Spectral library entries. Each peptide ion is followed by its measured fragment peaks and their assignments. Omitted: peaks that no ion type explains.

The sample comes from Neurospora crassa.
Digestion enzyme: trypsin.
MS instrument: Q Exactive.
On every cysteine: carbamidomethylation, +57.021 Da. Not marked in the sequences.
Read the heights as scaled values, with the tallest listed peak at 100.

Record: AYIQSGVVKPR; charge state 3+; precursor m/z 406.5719
{101.071, 6} imm(Q)
{112.087, 2} imm(R-NH3)
{136.076, 100} imm(Y)
{175.119, 13} y1
{198.088, 3} int(QS-H2O)
{207.113, 52} a2
{216.098, 3} int(QS)
{235.108, 9} b2
{242.150, 7} int(IQ)
{244.130, 5} int(SGV)
{250.170, 2} y4++
{255.145, 5} y2-NH3
{272.172, 20} y2
{328.216, 1} y6++
{371.732, 4} y7++
{372.188, 1} int(QSGV)
{400.267, 13} y3
{426.758, 17} y8-H2O++
{427.252, 19} y8-NH3++
{435.761, 5} y8++
{499.336, 21} y4
{598.403, 2} y5
{655.428, 20} y6
{725.435, 2} y7-NH3
{742.459, 48} y7
{853.491, 5} y8-NH3
{870.518, 8} y8
Assignment confidence: almost certain, 99%

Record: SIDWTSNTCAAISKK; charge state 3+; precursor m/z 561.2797
{129.103, 31} y1-H2O
{130.087, 10} y1-NH3
{133.044, 5} imm(C(cam))
{147.113, 17} y1
{159.092, 11} imm(W)
{173.129, 100} a2
{201.124, 18} b2
{275.209, 2} y2
{316.152, 6} b3
{362.241, 10} y3
{475.326, 4} y4
{546.361, 5} y5
{590.810, 3} y11++
{617.397, 6} y6
{777.430, 5} y7
{878.473, 8} y8
{975.491, 2} y9-NH3
{992.513, 4} y9
{1062.528, 2} y10-NH3
{1079.559, 7} y10
{1180.598, 8} y11
Assignment confidence: almost certain, 99%

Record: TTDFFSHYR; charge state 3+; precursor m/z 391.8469
{110.072, 21} imm(H)
{112.087, 5} imm(R-NH3)
{120.081, 93} imm(F)
{136.076, 18} imm(Y)
{157.109, 4} y1-H2O
{158.093, 8} y1-NH3
{175.120, 100} y1
{203.103, 3} b2
{238.124, 6} y3++
{281.642, 2} y4++
{321.158, 2} y2-NH3
{338.183, 13} y2
{355.174, 3} y5++
{458.216, 3} y3-NH3
{475.242, 9} y3
{562.275, 31} y4
{692.320, 3} y5-NH3
{709.344, 22} y5
{856.418, 6} y6
Assignment confidence: almost certain, 99%

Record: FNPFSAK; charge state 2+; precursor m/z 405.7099
{120.081, 100} imm(F)
{129.103, 23} y1-H2O
{130.087, 9} y1-NH3
{147.113, 15} y1
{200.140, 1} y2-H2O
{218.151, 8} y2
{234.124, 4} a2
{245.092, 15} b2-NH3
{262.118, 7} b2
{275.155, 6} y5++
{287.173, 1} y3-H2O
{305.183, 23} y3
{314.150, 6} int(PFS-H2O)
{332.162, 11} int(PFS)
{403.199, 2} int(PFSA)
{434.240, 1} y4-H2O
{452.252, 11} y4
{531.292, 3} y5-H2O
{549.305, 22} y5
{663.341, 3} y6
Assignment confidence: almost certain, 99%